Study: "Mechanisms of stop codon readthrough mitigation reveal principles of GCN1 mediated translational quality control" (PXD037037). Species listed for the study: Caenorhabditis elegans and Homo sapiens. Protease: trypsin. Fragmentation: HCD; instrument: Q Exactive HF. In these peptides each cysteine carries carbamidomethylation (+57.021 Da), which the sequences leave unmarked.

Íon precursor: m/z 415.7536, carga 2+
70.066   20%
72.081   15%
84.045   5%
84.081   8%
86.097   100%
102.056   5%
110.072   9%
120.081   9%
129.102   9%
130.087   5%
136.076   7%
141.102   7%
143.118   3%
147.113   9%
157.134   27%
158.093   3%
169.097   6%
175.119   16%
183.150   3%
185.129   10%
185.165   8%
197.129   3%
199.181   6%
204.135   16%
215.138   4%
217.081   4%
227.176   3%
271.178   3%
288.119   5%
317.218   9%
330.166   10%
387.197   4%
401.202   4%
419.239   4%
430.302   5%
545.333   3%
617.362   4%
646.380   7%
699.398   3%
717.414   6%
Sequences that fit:
* LATDLLGK [99%]
Theoretical neutral mass: 829.4909 Da | Explained intensity: 65% | Cleavages seen: 7 of 7 | Precursor neutral mass: 829.493 Da | Order taken from the database: none
Peak labels: 84.081: imm(K-NH3) | 86.097: imm(L/I) | 129.102: y1-H2O+ | 130.087: y1-NH3+ | 147.113: y1+ | 157.134: a2+ | 185.129: b2+ | 199.181: internal LL-CO | 204.135: y2+ | 217.081: internal TD | 227.176: internal LL | 288.119: internal ATD | 317.218: y3+ | 330.166: internal TDL | 401.202: b4+ | 430.302: y4+ | 545.333: y5+ | 646.380: y6+ | 699.398: y7-H2O+ | 717.414: y7+